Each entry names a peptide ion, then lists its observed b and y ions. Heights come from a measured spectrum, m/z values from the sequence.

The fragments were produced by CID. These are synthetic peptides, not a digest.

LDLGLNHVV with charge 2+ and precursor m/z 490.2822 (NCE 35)
peak 217.155 / 4 [y2]
peak 229.118 / 48 [b2]
peak 234.632 / 3 [y4 2+]
peak 342.202 / 23 [b3]
peak 354.214 / 14 [y3]
peak 376.227 / 68 [y7 2+]
peak 382.208 / 6 [b7 2+]
peak 399.224 / 17 [b4]
peak 431.743 / 72 [b8 2+]
peak 433.740 / 5 [y8 2+]
peak 468.257 / 74 [y4]
peak 512.308 / 24 [b5]
peak 581.341 / 25 [y5]
peak 626.351 / 8 [b6]
peak 638.362 / 100 [y6]
peak 751.446 / 99 [y7]
peak 763.410 / 10 [b7]
peak 862.478 / 17 [b8]
peak 866.473 / 12 [y8]

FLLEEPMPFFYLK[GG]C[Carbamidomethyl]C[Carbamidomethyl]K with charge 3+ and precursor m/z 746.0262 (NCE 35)
peak 234.091 / 3 [y3 2+]
peak 261.160 / 22 [b2]
peak 355.160 / 1 [y4 2+]
peak 374.244 / 10 [b3]
peak 411.702 / 3 [y5 2+]
peak 467.174 / 6 [y3]
peak 493.233 / 3 [y6 2+]
peak 503.286 / 9 [b4]
peak 566.768 / 2 [y7 2+]
peak 632.329 / 20 [b5]
peak 640.302 / 3 [y8 2+]
peak 688.828 / 25 [y9 2+]
peak 709.312 / 10 [y4]
peak 729.382 / 6 [b6]
peak 754.348 / 2 [y10 2+]
peak 802.875 / 72 [y11 2+]
peak 822.396 / 7 [y5]
peak 860.422 / 24 [b7]
peak 867.396 / 59 [y12 2+]
peak 885.452 / 2 [b13 2+]
peak 931.917 / 100 [y13 2+]
peak 957.475 / 1 [b8]
peak 965.468 / 2 [b14 2+]
peak 985.459 / 6 [y6]
peak 1045.483 / 6 [b15 2+]
peak 1104.543 / 2 [b9]
peak 1132.528 / 3 [y7]
peak 1251.612 / 2 [b10]
peak 1376.649 / 4 [y9]

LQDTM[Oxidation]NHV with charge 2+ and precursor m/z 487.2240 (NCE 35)
peak 242.150 / 32 [b2]
peak 357.177 / 7 [b3]
peak 369.188 / 2 [y3]
peak 428.685 / 12 [b7 2+]
peak 430.682 / 18 [y7 2+]
peak 458.225 / 2 [b4]
peak 516.224 / 3 [y4]
peak 605.260 / 1 [b5]
peak 617.271 / 11 [y5]
peak 732.298 / 100 [y6]
peak 860.357 / 2 [y7]

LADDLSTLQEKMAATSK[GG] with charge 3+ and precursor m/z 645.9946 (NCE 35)
peak 185.128 / 2 [b2]
peak 261.156 / 6 [y1]
peak 300.155 / 4 [b3]
peak 348.188 / 8 [y2]
peak 415.182 / 6 [b4]
peak 449.235 / 7 [y3]
peak 490.247 / 2 [y8 2+]
peak 520.273 / 6 [y4]
peak 528.266 / 10 [b5]
peak 554.277 / 3 [y9 2+]
peak 591.310 / 5 [y5]
peak 607.817 / 11 [b11 2+]
peak 610.819 / 5 [y10 2+]
peak 615.298 / 5 [b6]
peak 661.343 / 5 [y11 2+]
peak 673.337 / 3 [b12 2+]
peak 704.859 / 31 [y12 2+]
peak 708.856 / 3 [b13 2+]
peak 716.346 / 2 [b7]
peak 722.350 / 4 [y6]
peak 744.374 / 2 [b14 2+]
peak 761.401 / 19 [y13 2+]
peak 794.898 / 3 [b15 2+]
peak 818.914 / 17 [y14 2+]
peak 829.430 / 4 [b8]
peak 838.414 / 2 [b16 2+]
peak 850.445 / 2 [y7]
peak 876.428 / 100 [y15 2+]
peak 911.946 / 27 [y16 2+]
peak 979.488 / 2 [y8]
peak 1086.531 / 1 [b10]
peak 1107.546 / 1 [y9]

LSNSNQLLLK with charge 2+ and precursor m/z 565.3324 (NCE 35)
peak 201.123 / 8 [b2]
peak 260.197 / 12 [y2]
peak 315.166 / 1 [b3]
peak 373.281 / 11 [y3]
peak 402.198 / 3 [b4]
peak 465.274 / 100 [y8 2+]
peak 486.365 / 10 [y4]
peak 508.790 / 12 [y9 2+]
peak 516.241 / 4 [b5]
peak 614.424 / 7 [y5]
peak 644.300 / 4 [b6]
peak 728.466 / 14 [y6]
peak 757.384 / 4 [b7]
peak 815.499 / 18 [y7]
peak 870.468 / 8 [b8]
peak 929.541 / 46 [y8]
peak 983.552 / 13 [b9]
peak 1016.573 / 9 [y9]

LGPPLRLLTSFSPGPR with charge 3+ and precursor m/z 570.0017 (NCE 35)
peak 213.627 / 1 [y4 2+]
peak 329.193 / 1 [y3]
peak 374.193 / 2 [y7 2+]
peak 424.717 / 4 [y8 2+]
peak 426.246 / 16 [y4]
peak 430.789 / 13 [b8 2+]
peak 481.259 / 5 [y9 2+]
peak 513.278 / 100 [y5]
peak 524.829 / 6 [b10 2+]
peak 598.364 / 6 [b11 2+]
peak 634.404 / 1 [b6]
peak 641.880 / 18 [b12 2+]
peak 660.346 / 6 [y6]
peak 690.406 / 1 [b13 2+]
peak 720.920 / 8 [y13 2+]
peak 747.488 / 8 [b7]
peak 769.446 / 8 [y14 2+]
peak 797.957 / 3 [y15 2+]
peak 848.426 / 8 [y8]
peak 860.572 / 4 [b8]
peak 961.619 / 2 [b9]